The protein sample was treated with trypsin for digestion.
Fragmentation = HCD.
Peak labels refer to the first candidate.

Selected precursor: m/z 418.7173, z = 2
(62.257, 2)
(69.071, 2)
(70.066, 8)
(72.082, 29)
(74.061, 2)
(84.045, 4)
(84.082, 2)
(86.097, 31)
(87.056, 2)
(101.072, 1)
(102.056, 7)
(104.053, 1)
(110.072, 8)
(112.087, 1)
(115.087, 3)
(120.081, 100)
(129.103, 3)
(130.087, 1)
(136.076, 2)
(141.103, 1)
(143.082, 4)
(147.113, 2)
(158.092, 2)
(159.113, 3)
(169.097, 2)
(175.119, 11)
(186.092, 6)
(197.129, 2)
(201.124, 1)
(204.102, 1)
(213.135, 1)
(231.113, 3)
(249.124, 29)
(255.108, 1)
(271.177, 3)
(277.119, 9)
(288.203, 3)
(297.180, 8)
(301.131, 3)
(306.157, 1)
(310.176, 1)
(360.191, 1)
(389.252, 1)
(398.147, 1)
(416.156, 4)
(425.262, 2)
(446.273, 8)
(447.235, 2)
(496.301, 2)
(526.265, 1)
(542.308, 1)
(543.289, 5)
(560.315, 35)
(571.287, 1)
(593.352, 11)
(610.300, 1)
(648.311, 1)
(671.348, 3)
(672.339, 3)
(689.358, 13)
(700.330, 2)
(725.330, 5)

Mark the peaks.
imm. F 120.081; y5 560.315; imm. L/I 86.097; a2 249.124; y6 689.358; y1 175.119; b2 277.119; y4 446.273; imm. E 102.056; y5-17 543.289; imm. E-18 84.045; y2 288.203; y2-17 271.177; y6-18 671.348; imm. N 87.056; imm. T 74.061; y1-17 158.092; y5-18 542.308; y3 389.252; imm. R-17 112.087

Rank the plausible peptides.
- FENGTLR [almost certain, 99%]

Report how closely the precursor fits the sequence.
Referenced to the computed m/z of 418.7167, the error is +1.5 ppm.